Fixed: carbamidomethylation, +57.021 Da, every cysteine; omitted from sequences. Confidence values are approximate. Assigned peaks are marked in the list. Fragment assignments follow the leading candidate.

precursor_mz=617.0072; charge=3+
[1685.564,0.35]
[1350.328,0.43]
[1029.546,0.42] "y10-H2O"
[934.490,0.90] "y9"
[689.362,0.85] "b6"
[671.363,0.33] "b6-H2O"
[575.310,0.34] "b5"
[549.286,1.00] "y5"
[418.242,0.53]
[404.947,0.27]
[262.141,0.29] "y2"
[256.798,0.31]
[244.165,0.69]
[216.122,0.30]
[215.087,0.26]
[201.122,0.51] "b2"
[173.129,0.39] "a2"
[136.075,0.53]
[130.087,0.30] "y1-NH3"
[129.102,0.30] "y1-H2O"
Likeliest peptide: ISFLNNLLGTNISSLDK
Confidence in the match: 90%
Other candidates: none
Modified residues: none
Molecular formula: C82H137N21O27
Error: +0.3 ppm
Share of listed intensity explained: 61%
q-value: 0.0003
Taxon: Flavobacterium johnsoniae
Neutral mass: 1848.000 Da

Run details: The sample was obtained from Flavobacterium johnsoniae. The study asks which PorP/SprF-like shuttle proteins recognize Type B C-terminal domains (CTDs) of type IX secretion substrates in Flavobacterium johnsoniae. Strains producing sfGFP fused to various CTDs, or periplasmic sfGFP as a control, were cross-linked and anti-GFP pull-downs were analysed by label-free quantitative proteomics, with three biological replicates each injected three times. Experimental condition: strain: CJ1827 (streptomycin-resistant derivative of ATCC 17061); material: cell lysate; medium: Casitone Yeast Extract (CYE); extract: anti-GFP co-immunoprecipitation after DSSO cross-linking. Enzyme used for proteolysis: trypsin. For these measurements the instrument was Q Exactive Plus. Charge deconvolution was applied to those fragments whose charge was readable.